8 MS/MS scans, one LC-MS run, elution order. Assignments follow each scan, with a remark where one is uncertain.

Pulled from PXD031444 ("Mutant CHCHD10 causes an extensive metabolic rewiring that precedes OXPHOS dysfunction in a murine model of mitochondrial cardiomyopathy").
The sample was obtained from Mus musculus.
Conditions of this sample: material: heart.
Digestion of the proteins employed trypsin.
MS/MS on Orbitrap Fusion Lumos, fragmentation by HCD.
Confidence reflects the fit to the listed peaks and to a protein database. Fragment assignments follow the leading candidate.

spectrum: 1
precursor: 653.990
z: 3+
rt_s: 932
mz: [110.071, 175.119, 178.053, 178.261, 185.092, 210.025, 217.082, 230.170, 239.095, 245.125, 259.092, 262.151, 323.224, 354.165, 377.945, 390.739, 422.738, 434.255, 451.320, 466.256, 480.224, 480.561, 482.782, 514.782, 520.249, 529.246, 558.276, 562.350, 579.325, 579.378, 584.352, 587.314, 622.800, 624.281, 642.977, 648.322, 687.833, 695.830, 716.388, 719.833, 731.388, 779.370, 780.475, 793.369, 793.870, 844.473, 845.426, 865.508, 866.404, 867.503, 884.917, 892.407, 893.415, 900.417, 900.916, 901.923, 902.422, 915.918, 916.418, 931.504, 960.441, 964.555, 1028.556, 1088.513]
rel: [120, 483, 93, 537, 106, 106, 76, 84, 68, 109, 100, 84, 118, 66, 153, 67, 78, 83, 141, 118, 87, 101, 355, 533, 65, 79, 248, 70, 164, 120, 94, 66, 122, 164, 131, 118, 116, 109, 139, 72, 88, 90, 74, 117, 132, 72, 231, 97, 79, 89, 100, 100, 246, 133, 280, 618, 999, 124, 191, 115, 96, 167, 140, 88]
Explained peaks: y1 +R at 175.119, y2 +S at 262.151, y5 +GFI at 579.325, y6 +H at 716.388, y7 +E at 845.426, y8 +D at 960.441, y9 +Q at 1088.513, b2 +[TMTpro]-H[Oxidation]E at 587.314, b6++ at 558.276, b7++ +E at 622.800, b9++ +HG at 719.833, b10++ +F at 793.369, b12++ +IS at 893.415, y2-NH3 at 245.125, b12-NH3++ at 884.917, precursor-NH3+++ at 648.322, imm. H at 110.071, b10++ 13C at 793.870
Best hit: [TMTpro]-H[Oxidation]EERQDEHGFISR
Reliability: fair
Alternatives: -

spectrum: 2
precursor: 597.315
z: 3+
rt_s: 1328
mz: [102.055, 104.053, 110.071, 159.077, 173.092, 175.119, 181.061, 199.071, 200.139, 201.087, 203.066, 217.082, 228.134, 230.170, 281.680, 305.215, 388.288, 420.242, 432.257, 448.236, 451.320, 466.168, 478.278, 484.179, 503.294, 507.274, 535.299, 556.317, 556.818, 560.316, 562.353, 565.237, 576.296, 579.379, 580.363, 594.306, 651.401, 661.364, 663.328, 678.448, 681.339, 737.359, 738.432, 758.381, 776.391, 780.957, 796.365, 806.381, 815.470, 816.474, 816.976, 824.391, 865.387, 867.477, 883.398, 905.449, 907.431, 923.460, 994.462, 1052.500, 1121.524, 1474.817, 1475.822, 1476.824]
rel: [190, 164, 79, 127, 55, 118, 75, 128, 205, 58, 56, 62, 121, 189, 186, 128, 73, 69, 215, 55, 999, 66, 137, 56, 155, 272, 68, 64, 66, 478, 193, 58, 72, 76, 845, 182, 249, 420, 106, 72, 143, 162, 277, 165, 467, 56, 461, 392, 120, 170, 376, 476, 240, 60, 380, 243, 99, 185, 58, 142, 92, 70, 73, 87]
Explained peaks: y1 +K[TMTpro] at 451.320, y2 +E at 580.363, y3 +A at 651.401, y4 +S at 738.432, y5 +E at 867.477, b2 +NI at 228.134, b4 +IH at 478.278, b5 +G at 535.299, b7 +SD at 737.359, b8 +S at 824.391, b9 +V at 923.460, b10 +E at 1052.500, y2-H2O at 562.353, y2-H2O++ at 281.680, y8-NH3++ at 576.296, b8-H2O at 806.381, b9-H2O at 905.449, b11-H2O at 1121.524, a2 at 200.139, int. SA at 159.077, int. AE-CO at 173.092, int. ES-H2O at 199.071, int. AE at 201.087, int. SD at 203.066, int. ES at 217.082, imm. E at 102.055, imm. H at 110.071, tag ion at 305.215
Best hit: NIIHGSDSVESAEK[TMTpro]
Reliability: firm
Alternatives: -

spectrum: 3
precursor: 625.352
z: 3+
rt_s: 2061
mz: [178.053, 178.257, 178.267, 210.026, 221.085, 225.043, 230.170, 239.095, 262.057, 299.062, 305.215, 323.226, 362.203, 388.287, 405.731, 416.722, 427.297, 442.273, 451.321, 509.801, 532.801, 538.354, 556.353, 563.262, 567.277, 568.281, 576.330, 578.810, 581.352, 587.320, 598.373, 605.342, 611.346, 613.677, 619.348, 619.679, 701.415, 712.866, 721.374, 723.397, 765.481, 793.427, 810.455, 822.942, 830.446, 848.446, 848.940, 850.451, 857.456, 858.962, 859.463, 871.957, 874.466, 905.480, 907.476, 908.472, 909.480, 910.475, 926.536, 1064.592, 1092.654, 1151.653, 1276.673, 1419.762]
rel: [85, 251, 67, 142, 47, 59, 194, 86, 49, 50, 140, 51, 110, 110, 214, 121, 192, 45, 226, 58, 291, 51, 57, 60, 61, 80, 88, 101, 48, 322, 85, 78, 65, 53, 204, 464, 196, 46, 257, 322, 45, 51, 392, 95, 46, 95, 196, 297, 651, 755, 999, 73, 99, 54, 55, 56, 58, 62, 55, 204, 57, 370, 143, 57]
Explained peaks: no assignments
Best hit: unidentified

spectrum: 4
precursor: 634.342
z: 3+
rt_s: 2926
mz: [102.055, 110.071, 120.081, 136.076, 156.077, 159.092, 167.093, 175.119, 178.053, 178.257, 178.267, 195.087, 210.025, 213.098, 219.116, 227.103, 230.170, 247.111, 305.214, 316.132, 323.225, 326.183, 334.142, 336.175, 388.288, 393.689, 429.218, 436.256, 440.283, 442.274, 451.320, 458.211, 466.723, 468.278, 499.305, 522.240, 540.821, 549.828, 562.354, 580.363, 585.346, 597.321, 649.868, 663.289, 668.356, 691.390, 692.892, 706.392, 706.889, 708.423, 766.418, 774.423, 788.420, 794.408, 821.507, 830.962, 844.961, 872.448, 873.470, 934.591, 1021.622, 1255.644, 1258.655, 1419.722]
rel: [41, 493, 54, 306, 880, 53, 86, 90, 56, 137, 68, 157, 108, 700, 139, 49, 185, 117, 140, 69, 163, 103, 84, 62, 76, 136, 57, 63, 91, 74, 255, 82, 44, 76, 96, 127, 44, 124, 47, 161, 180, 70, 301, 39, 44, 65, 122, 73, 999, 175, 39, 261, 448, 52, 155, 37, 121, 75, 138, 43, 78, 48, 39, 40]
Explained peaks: y1 +H at 156.077, y2 +G at 213.098, y3 +L at 326.183, b1 +[TMTpro]-M at 436.256, b3++ +K[TMTpro]E at 499.305, b4++ +T at 549.828, b5++ +A at 585.346, b6++ +E at 649.868, b7++ +N at 706.889, b8++ +Y at 788.420, b9++ +L at 844.961, b10++ +G at 873.470, y2-H2O at 195.087, b4-H2O++ at 540.821, int. K[TMTpro]E at 562.354, imm. E at 102.055, imm. H at 110.071, imm. Y at 136.076, tag ion at 305.214
Best hit: [TMTpro]-MK[TMTpro]ETAENYLGH
Reliability: firm
Alternatives: -

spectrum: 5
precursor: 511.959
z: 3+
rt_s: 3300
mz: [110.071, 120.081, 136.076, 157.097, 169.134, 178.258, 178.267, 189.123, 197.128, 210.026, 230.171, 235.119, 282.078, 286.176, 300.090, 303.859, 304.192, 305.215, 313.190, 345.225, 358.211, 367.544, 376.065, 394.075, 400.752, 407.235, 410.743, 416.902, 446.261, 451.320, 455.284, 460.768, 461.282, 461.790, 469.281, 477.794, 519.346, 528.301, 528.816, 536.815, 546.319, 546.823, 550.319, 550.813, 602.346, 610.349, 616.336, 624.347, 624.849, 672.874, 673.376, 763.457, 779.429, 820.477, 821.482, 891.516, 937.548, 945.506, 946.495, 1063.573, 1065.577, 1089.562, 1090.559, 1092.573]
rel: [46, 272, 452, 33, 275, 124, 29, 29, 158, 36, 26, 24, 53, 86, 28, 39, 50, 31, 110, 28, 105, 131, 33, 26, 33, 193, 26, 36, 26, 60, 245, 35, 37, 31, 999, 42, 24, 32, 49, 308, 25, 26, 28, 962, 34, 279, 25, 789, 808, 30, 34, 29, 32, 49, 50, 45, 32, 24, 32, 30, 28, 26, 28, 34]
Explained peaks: y2 +VA at 189.123, y3 +P at 286.176, b4++ at 400.752, b5 +H at 937.548, b5++ at 469.281, b6++ +Y at 550.813, b7++ +F at 624.347, b8++ +P at 672.874, b5-NH3++ at 460.768, int. PV-CO at 169.134, int. PV at 197.128, int. PH at 235.119, imm. H at 110.071, imm. F at 120.081, imm. Y at 136.076, tag ion at 305.215, b7++ 13C at 624.849, b8++ 13C at 673.376
Best hit: [TMTpro]-ERLPHYFPVA picked at isotope +1
Reliability: good
Alternatives: -

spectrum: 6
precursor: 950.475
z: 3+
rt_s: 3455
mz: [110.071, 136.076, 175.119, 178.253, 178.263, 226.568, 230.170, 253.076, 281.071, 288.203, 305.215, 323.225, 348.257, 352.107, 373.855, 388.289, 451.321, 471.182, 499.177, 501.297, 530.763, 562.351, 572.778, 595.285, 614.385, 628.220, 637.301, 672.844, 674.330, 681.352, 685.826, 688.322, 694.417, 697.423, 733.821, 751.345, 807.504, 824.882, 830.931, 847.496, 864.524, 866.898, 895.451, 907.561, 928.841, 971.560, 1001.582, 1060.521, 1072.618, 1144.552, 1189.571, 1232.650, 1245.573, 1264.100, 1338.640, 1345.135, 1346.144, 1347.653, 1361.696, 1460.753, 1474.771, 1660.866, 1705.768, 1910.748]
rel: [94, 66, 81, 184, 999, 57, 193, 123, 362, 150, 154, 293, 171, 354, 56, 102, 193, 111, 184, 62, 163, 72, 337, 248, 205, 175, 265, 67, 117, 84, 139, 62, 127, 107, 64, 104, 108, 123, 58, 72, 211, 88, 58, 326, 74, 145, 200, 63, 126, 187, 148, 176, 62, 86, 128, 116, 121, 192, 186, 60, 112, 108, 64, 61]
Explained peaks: y1 +K[TMTpro] at 451.321, y2 +Y at 614.385, y5 +PLM[Oxidation] at 971.560, b7 at 1144.552, b7++ at 572.778, b8++ +E at 637.301, b9++ +P at 685.826, b10++ +M at 751.345, b11++ +F at 824.882, y3-CH4SO at 697.423, y5-CH4SO at 907.561, y9-H2O at 1460.753, b12-NH3++ at 866.898, imm. H at 110.071, imm. Y at 136.076, tag ion at 305.215
Best hit: [TMTpro]-RGHNEMDEPMFTQPLM[Oxidation]YK[TMTpro] picked at isotope +1
Reliability: fair
Alternatives: [TMTpro]-RGHNEMDEPMFTQP[Oxidation]LMYK[TMTpro] picked at isotope +1 - speculative
The fragments leave the site open.

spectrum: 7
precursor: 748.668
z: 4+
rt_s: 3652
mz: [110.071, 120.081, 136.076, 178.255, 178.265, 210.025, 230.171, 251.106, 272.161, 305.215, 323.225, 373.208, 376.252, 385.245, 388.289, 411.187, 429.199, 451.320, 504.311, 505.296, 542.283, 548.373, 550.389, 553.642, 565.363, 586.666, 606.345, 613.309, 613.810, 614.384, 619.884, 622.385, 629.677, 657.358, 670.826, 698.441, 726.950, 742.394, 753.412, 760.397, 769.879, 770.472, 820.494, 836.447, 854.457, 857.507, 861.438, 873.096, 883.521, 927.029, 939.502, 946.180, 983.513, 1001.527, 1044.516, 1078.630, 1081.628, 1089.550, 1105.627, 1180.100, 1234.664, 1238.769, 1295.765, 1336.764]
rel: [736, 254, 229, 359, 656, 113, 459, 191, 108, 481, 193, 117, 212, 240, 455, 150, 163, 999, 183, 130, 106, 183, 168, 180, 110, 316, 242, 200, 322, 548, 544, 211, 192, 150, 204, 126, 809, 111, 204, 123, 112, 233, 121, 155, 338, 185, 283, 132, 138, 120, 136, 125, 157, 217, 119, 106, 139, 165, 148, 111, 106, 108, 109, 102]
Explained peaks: y1 +K[TMTpro] at 451.320, y2 +Y at 614.384, y4 +GV at 770.472, y5 +S at 857.507, y7 +TF at 1105.627, y8 +E at 1234.664, y10++ +K[TMTpro]V at 883.521, b1 +[TMTpro]-A at 376.252, b2 +Q at 504.311, b5 +QNN[Deamidated] at 861.438, b7 +VE at 1089.550, b8++ +H at 613.810, b9+++ +K[TMTpro] at 553.642, b10+++ +V at 586.666, b11+++ +E at 629.677, b15+++ at 760.397, imm. H at 110.071, imm. F at 120.081, imm. Y at 136.076, tag ion at 305.215
Best hit: [TMTpro]-AQQNN[Deamidated]VEHK[TMTpro]VETFSGVYK[TMTpro]
Reliability: tentative
Alternatives: [TMTpro]-AQQN[Deamidated]NVEHK[TMTpro]VETFSGVYK[TMTpro] - tentative; [TMTpro]-AQQ[Deamidated]NNVEHK[TMTpro]VETFSGVYK[TMTpro] - speculative; [TMTpro]-AQ[Deamidated]QNNVEHK[TMTpro]VETFSGVYK[TMTpro] - speculative
The fragments leave the site open.

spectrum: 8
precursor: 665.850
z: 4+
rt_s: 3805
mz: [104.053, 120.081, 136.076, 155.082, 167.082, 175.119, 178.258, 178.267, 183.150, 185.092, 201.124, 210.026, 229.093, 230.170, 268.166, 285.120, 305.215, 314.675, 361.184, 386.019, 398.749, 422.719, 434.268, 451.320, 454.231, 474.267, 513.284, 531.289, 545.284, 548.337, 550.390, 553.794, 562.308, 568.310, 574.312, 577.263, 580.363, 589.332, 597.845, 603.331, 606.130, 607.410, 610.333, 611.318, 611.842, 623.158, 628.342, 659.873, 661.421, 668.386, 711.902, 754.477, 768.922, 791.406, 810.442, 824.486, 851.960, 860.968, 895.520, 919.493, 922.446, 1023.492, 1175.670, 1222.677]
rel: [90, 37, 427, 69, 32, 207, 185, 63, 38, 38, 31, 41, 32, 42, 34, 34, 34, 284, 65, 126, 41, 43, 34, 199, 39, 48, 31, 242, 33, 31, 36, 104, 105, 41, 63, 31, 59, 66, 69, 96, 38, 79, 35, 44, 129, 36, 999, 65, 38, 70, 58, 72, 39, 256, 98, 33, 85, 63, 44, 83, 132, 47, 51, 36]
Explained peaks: y1 +R at 175.119, y3 +AD at 361.184, y4 +I at 474.267, y5 +G at 531.289, y6 +P at 628.342, y6++ at 314.675, y7 +Y at 791.406, y8 +M at 922.446, y9 +T at 1023.492, b2 +K[TMTpro]D at 548.337, b3 +L at 661.421, b4 +Y at 824.486, b5 +A at 895.520, b7++ +NN at 562.308, b8 +V at 1222.677, b8++ at 611.842, b9++ +L at 668.386, b10++ +S at 711.902, b12++ +GG at 768.922, y5-H2O at 513.284, y6-H2O at 610.333, y6-NH3 at 611.318, b7-NH3++ at 553.794, b8-NH3++ at 603.331, b9-NH3++ at 659.873, b13-H2O++ at 810.442, b14-H2O++ at 860.968, int. PG at 155.082, int. LS at 201.124, int. NN at 229.093, int. PGI at 268.166, int. PGIAD at 454.231, imm. M at 104.053, imm. Y at 136.076, tag ion at 305.215
Best hit: K[TMTpro]DLYANNVLSGGTTMYPGIADR
Reliability: tentative
Alternatives: [TMTpro]-KDLYANNVLSGGTTMYPGIADR - speculative
The fragments leave the site open.